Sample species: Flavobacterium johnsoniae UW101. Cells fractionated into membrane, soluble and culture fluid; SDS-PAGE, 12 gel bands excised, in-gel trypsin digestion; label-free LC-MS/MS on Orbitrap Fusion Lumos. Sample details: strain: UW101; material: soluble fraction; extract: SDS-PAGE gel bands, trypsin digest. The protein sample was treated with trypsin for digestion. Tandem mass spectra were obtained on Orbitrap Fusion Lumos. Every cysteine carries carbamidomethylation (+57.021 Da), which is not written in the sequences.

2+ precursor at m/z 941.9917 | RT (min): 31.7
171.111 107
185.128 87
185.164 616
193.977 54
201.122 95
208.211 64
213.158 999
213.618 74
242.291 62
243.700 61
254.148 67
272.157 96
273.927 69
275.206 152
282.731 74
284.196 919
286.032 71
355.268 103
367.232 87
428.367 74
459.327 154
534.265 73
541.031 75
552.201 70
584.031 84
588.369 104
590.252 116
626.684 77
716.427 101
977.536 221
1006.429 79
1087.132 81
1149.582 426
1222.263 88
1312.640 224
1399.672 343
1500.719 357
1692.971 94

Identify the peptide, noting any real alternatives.
VIAVTSYGDNFQEAIKK (0.99)

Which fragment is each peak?
275.206,y(2)
459.327,y(4)
588.369,y(5)
716.427,y(6)
977.536,y(8)
1149.582,y(10)
1312.640,y(11)
1399.672,y(12)
1500.719,y(13)
213.158,b(2)
284.196,b(3)
185.164,a(2)
171.111,internal AV
185.128,internal IA
201.122,internal VT
254.148,internal AVT-H2O
272.157,internal AVT

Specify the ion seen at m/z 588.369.
Identity of m/z 588.369: y(5) - the last 5 residues (EAIKK), charge 1+.

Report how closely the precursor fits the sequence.
A theoretical m/z of 941.9991 puts the error at -7.8 ppm.

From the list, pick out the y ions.
y2, y4, y5, y6, y8, y10, y11, y12 and y13.